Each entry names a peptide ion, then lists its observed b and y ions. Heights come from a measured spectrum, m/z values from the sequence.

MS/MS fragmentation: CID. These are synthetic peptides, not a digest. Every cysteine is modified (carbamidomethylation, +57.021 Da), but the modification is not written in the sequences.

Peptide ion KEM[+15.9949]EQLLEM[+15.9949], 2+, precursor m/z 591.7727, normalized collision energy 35
- m/z=166.053 rel=200 label=y1
- m/z=295.096 rel=3200 label=y2
- m/z=405.180 rel=500 label=b3
- m/z=408.180 rel=3100 label=y3
- m/z=444.728 rel=100 label=b7(2+)
- m/z=509.250 rel=600 label=b8(2+)
- m/z=521.264 rel=2300 label=y4
- m/z=534.223 rel=700 label=b4
- m/z=649.323 rel=600 label=y5
- m/z=662.281 rel=1999 label=b5
- m/z=775.365 rel=4599 label=b6
- m/z=778.365 rel=400 label=y6
- m/z=888.450 rel=9999 label=b7
- m/z=925.401 rel=200 label=y7
- m/z=1017.492 rel=6899 label=b8

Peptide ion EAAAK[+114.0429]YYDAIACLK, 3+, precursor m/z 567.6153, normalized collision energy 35
- m/z=260.197 rel=200 label=y2
- m/z=272.124 rel=100 label=b3
- m/z=302.678 rel=900 label=y5(2+)
- m/z=338.197 rel=600 label=y6(2+)
- m/z=343.161 rel=200 label=b4
- m/z=395.710 rel=600 label=y7(2+)
- m/z=420.228 rel=1800 label=y3
- m/z=456.217 rel=200 label=b7(2+)
- m/z=477.242 rel=1600 label=y8(2+)
- m/z=491.265 rel=9999 label=y4
- m/z=513.730 rel=700 label=b8(2+)
- m/z=549.249 rel=1700 label=b9(2+)
- m/z=558.773 rel=1200 label=y9(2+)
- m/z=585.299 rel=200 label=b5
- m/z=604.349 rel=4799 label=y5
- m/z=605.791 rel=1600 label=b10(2+)
- m/z=641.309 rel=200 label=b11(2+)
- m/z=675.386 rel=2400 label=y6
- m/z=679.842 rel=1700 label=y10(2+)
- m/z=715.361 rel=600 label=y11(2+)
- m/z=721.324 rel=200 label=b12(2+)
- m/z=748.362 rel=100 label=b6
- m/z=750.879 rel=1999 label=y12(2+)
- m/z=777.867 rel=200 label=b13(2+)
- m/z=786.398 rel=100 label=y13(2+)
- m/z=790.413 rel=3501 label=y7
- m/z=953.476 rel=300 label=y8

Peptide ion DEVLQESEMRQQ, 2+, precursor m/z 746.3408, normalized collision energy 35
- m/z=245.077 rel=2199 label=b2
- m/z=275.135 rel=1700 label=y2
- m/z=344.145 rel=4599 label=b3
- m/z=431.236 rel=8500 label=y3
- m/z=457.229 rel=2500 label=b4
- m/z=518.230 rel=500 label=y8(2+)
- m/z=562.277 rel=6601 label=y4
- m/z=574.772 rel=2400 label=y9(2+)
- m/z=585.288 rel=1700 label=b5
- m/z=609.277 rel=1100 label=b10(2+)
- m/z=624.306 rel=2900 label=y10(2+)
- m/z=673.306 rel=3501 label=b11(2+)
- m/z=688.827 rel=1100 label=y11(2+)
- m/z=691.319 rel=3000 label=y5
- m/z=714.330 rel=4899 label=b6
- m/z=778.351 rel=6401 label=y6
- m/z=801.362 rel=1400 label=b7
- m/z=907.394 rel=6098 label=y7
- m/z=930.405 rel=3100 label=b8
- m/z=1035.452 rel=5800 label=y8
- m/z=1061.446 rel=6000 label=b9
- m/z=1148.536 rel=2400 label=y9
- m/z=1217.547 rel=9999 label=b10
- m/z=1247.605 rel=300 label=y10
- m/z=1345.605 rel=5400 label=b11

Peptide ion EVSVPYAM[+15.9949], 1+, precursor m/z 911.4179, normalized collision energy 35
- m/z=400.154 rel=200 label=y3
- m/z=497.206 rel=9999 label=y4
- m/z=596.275 rel=400 label=y5
- m/z=683.307 rel=600 label=y6
- m/z=746.372 rel=500 label=b7

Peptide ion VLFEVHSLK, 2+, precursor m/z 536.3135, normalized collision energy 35
- m/z=213.160 rel=1500 label=b2
- m/z=260.197 rel=100 label=y2
- m/z=347.229 rel=1100 label=y3
- m/z=360.228 rel=300 label=b3
- m/z=430.237 rel=7099 label=y7(2+)
- m/z=484.288 rel=1200 label=y4
- m/z=486.779 rel=3100 label=y8(2+)
- m/z=489.271 rel=600 label=b4
- m/z=583.356 rel=1500 label=y5
- m/z=588.339 rel=300 label=b5
- m/z=712.399 rel=2400 label=y6
- m/z=725.398 rel=1000 label=b6
- m/z=812.430 rel=200 label=b7
- m/z=859.467 rel=9999 label=y7
- m/z=925.514 rel=500 label=b8
- m/z=972.551 rel=400 label=y8

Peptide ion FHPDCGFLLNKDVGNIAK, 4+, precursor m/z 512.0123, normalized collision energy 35
- m/z=251.653 rel=100 label=y5(2+)
- m/z=285.135 rel=300 label=b2
- m/z=301.187 rel=200 label=y6(2+)
- m/z=329.126 rel=400 label=b5(2+)
- m/z=357.637 rel=1400 label=b6(2+)
- m/z=395.571 rel=1999 label=y11(3+)
- m/z=422.748 rel=400 label=y8(2+)
- m/z=431.171 rel=4399 label=b7(2+)
- m/z=444.594 rel=700 label=y12(3+)
- m/z=445.277 rel=800 label=y4
- m/z=463.601 rel=400 label=y13(3+)
- m/z=479.769 rel=1400 label=y9(2+)
- m/z=482.227 rel=1100 label=b12(3+)
- m/z=487.713 rel=4899 label=b8(2+)
- m/z=497.214 rel=300 label=b4
- m/z=502.298 rel=2300 label=y5
- m/z=534.257 rel=300 label=b14(3+)
- m/z=536.311 rel=9999 label=y10(2+)
- m/z=544.255 rel=800 label=b9(2+)
- m/z=572.272 rel=300 label=b15(3+)
- m/z=587.638 rel=900 label=y16(3+)
- m/z=592.854 rel=8900 label=y11(2+)
- m/z=601.367 rel=500 label=y6
- m/z=609.966 rel=400 label=b16(3+)
- m/z=633.645 rel=100 label=b17(3+)
- m/z=657.245 rel=300 label=b5
- m/z=665.324 rel=100 label=b11(2+)
- m/z=666.388 rel=1400 label=y12(2+)
- m/z=694.898 rel=1100 label=y13(2+)
- m/z=714.266 rel=900 label=b6
- m/z=716.394 rel=400 label=y7
- m/z=722.838 rel=3100 label=b12(2+)
- m/z=772.372 rel=300 label=b13(2+)
- m/z=861.335 rel=1000 label=b7
- m/z=974.419 rel=100 label=b8

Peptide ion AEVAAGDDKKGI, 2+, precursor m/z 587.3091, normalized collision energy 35
- m/z=201.087 rel=1666 label=b2
- m/z=300.155 rel=2396 label=b3
- m/z=317.218 rel=937 label=y3
- m/z=371.193 rel=1666 label=b4
- m/z=402.217 rel=1146 label=y8(2+)
- m/z=429.204 rel=417 label=b9(2+)
- m/z=437.735 rel=2500 label=y9(2+)
- m/z=442.230 rel=1146 label=b5
- m/z=445.313 rel=2396 label=y4
- m/z=487.269 rel=9999 label=y10(2+)
- m/z=493.251 rel=1042 label=b10(2+)
- m/z=499.251 rel=937 label=b6
- m/z=521.762 rel=1979 label=b11(2+)
- m/z=551.791 rel=3437 label=y11(2+)
- m/z=560.340 rel=4582 label=y5
- m/z=614.278 rel=625 label=b7
- m/z=675.367 rel=1979 label=y6
- m/z=729.305 rel=1875 label=b8
- m/z=732.389 rel=6459 label=y7
- m/z=803.426 rel=6039 label=y8
- m/z=857.400 rel=521 label=b9
- m/z=874.463 rel=3542 label=y9
- m/z=973.531 rel=1146 label=y10
- m/z=985.495 rel=1146 label=b10

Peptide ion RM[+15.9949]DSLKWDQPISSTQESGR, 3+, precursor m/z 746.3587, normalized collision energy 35
- m/z=310.147 rel=130 label=b5(2+)
- m/z=319.172 rel=909 label=y3
- m/z=339.164 rel=130 label=y6(2+)
- m/z=374.195 rel=260 label=b6(2+)
- m/z=419.171 rel=649 label=b3
- m/z=426.196 rel=519 label=y8(2+)
- m/z=448.215 rel=649 label=y4
- m/z=467.234 rel=390 label=b7(2+)
- m/z=506.203 rel=390 label=b4
- m/z=524.748 rel=2856 label=b8(2+)
- m/z=531.265 rel=1688 label=y10(2+)
- m/z=576.274 rel=779 label=y5
- m/z=588.777 rel=1039 label=b9(2+)
- m/z=595.294 rel=390 label=y11(2+)
- m/z=619.287 rel=2986 label=b5
- m/z=637.303 rel=909 label=b10(2+)
- m/z=677.321 rel=1428 label=y6
- m/z=693.845 rel=1688 label=b11(2+)
- m/z=737.361 rel=2208 label=b12(2+)
- m/z=764.353 rel=2467 label=y7
- m/z=780.877 rel=260 label=b13(2+)
- m/z=809.895 rel=390 label=y14(2+)
- m/z=851.385 rel=6884 label=y8
- m/z=866.437 rel=260 label=y15(2+)
- m/z=895.431 rel=260 label=b15(2+)
- m/z=909.953 rel=1039 label=y16(2+)
- m/z=933.461 rel=260 label=b7
- m/z=959.952 rel=649 label=b16(2+)
- m/z=964.469 rel=1428 label=y9
- m/z=967.466 rel=390 label=y17(2+)
- m/z=1003.468 rel=260 label=b17(2+)
- m/z=1031.979 rel=519 label=b18(2+)
- m/z=1040.984 rel=130 label=y18(2+)
- m/z=1048.488 rel=2077 label=b8
- m/z=1061.522 rel=9999 label=y10
- m/z=1176.547 rel=1039 label=b9
- m/z=1189.581 rel=1299 label=y11
- m/z=1304.608 rel=649 label=y12
- m/z=1490.687 rel=130 label=y13

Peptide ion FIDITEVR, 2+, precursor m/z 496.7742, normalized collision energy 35
- m/z=175.119 rel=300 label=y1
- m/z=261.160 rel=2300 label=b2
- m/z=274.187 rel=700 label=y2
- m/z=376.187 rel=1700 label=b3
- m/z=403.230 rel=700 label=y3
- m/z=423.240 rel=200 label=y7(2+)
- m/z=489.271 rel=400 label=b4
- m/z=504.278 rel=1999 label=y4
- m/z=590.318 rel=300 label=b5
- m/z=617.362 rel=1200 label=y5
- m/z=719.361 rel=200 label=b6
- m/z=732.389 rel=9999 label=y6
- m/z=818.429 rel=100 label=b7
- m/z=845.473 rel=200 label=y7

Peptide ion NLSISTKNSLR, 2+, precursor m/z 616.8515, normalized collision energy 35
- m/z=175.119 rel=200 label=y1
- m/z=228.134 rel=2099 label=b2
- m/z=288.203 rel=700 label=y2
- m/z=315.166 rel=800 label=b3
- m/z=359.714 rel=200 label=y6(2+)
- m/z=372.716 rel=400 label=b7(2+)
- m/z=375.235 rel=1400 label=y3
- m/z=403.230 rel=900 label=y7(2+)
- m/z=428.250 rel=400 label=b4
- m/z=429.738 rel=200 label=b8(2+)
- m/z=459.772 rel=1800 label=y8(2+)
- m/z=473.254 rel=100 label=b9(2+)
- m/z=489.278 rel=2800 label=y4
- m/z=503.288 rel=9999 label=y9(2+)
- m/z=515.282 rel=500 label=b5
- m/z=529.796 rel=200 label=b10(2+)
- m/z=559.830 rel=2600 label=y10(2+)
- m/z=718.421 rel=2199 label=y6
- m/z=744.425 rel=300 label=b7
- m/z=805.453 rel=9398 label=y7
- m/z=858.468 rel=300 label=b8
- m/z=918.537 rel=3401 label=y8
- m/z=945.500 rel=100 label=b9
- m/z=1005.569 rel=7001 label=y9
- m/z=1058.584 rel=600 label=b10

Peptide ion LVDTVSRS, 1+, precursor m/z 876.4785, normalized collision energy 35
- m/z=429.234 rel=400 label=b4
- m/z=528.303 rel=300 label=b5
- m/z=549.299 rel=9999 label=y5
- m/z=664.326 rel=600 label=y6
- m/z=763.394 rel=200 label=y7
- m/z=771.436 rel=2900 label=b7

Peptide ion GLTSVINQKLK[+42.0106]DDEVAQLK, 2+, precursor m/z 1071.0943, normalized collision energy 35
- m/z=359.193 rel=800 label=b4
- m/z=388.255 rel=900 label=y3
- m/z=458.261 rel=700 label=b5
- m/z=459.293 rel=5497 label=y4
- m/z=471.274 rel=700 label=b9(2+)
- m/z=527.816 rel=600 label=b10(2+)
- m/z=544.285 rel=300 label=y9(2+)
- m/z=558.361 rel=3401 label=y5
- m/z=571.345 rel=1500 label=b6
- m/z=612.869 rel=800 label=b11(2+)
- m/z=664.875 rel=1200 label=y11(2+)
- m/z=670.383 rel=2199 label=b12(2+)
- m/z=685.388 rel=900 label=b7
- m/z=687.404 rel=5497 label=y6
- m/z=727.896 rel=1200 label=b13(2+)
- m/z=728.904 rel=1500 label=y12(2+)
- m/z=785.925 rel=3401 label=y13(2+)
- m/z=792.417 rel=1000 label=b14(2+)
- m/z=802.430 rel=5800 label=y7
- m/z=813.446 rel=2900 label=b8
- m/z=842.467 rel=4299 label=y14(2+)
- m/z=877.470 rel=1899 label=b16(2+)
- m/z=892.002 rel=2700 label=y15(2+)
- m/z=917.457 rel=8700 label=y8
- m/z=935.518 rel=6201 label=y16(2+)
- m/z=941.541 rel=1999 label=b9
- m/z=986.042 rel=4399 label=y17(2+)
- m/z=998.042 rel=7099 label=b18(2+)
- m/z=1042.583 rel=7900 label=y18(2+)
- m/z=1054.625 rel=2500 label=b10
- m/z=1087.563 rel=300 label=y9
- m/z=1200.647 rel=500 label=y10
- m/z=1224.731 rel=1700 label=b11
- m/z=1328.742 rel=8197 label=y11
- m/z=1339.758 rel=6801 label=b12
- m/z=1454.785 rel=7797 label=b13
- m/z=1456.801 rel=2199 label=y12
- m/z=1570.844 rel=9999 label=y13
- m/z=1583.828 rel=3200 label=b14
- m/z=1682.896 rel=4699 label=b15
- m/z=1683.928 rel=5898 label=y14
- m/z=1753.933 rel=3601 label=b16
- m/z=1782.996 rel=800 label=y15
- m/z=1870.028 rel=400 label=y16
- m/z=1881.992 rel=2400 label=b17
- m/z=1995.076 rel=800 label=b18

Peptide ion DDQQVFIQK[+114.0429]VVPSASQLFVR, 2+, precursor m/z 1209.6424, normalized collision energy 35
- m/z=421.256 rel=200 label=y3
- m/z=487.178 rel=300 label=b4
- m/z=534.340 rel=200 label=y4
- m/z=552.314 rel=500 label=y10(2+)
- m/z=586.247 rel=500 label=b5
- m/z=662.398 rel=100 label=y5
- m/z=733.315 rel=600 label=b6
- m/z=749.430 rel=600 label=y6
- m/z=820.468 rel=200 label=y7
- m/z=846.399 rel=800 label=b7
- m/z=907.500 rel=300 label=y8
- m/z=917.023 rel=200 label=y15(2+)
- m/z=966.557 rel=300 label=y16(2+)
- m/z=974.458 rel=500 label=b8
- m/z=1004.552 rel=9999 label=y9
- m/z=1103.621 rel=3000 label=y10
- m/z=1202.689 rel=500 label=y11
- m/z=1315.664 rel=300 label=b10
- m/z=1414.733 rel=1300 label=b11
- m/z=1444.827 rel=700 label=y12
- m/z=1572.886 rel=800 label=y13
- m/z=1669.854 rel=100 label=b14
- m/z=1685.970 rel=300 label=y14
- m/z=1833.038 rel=300 label=y15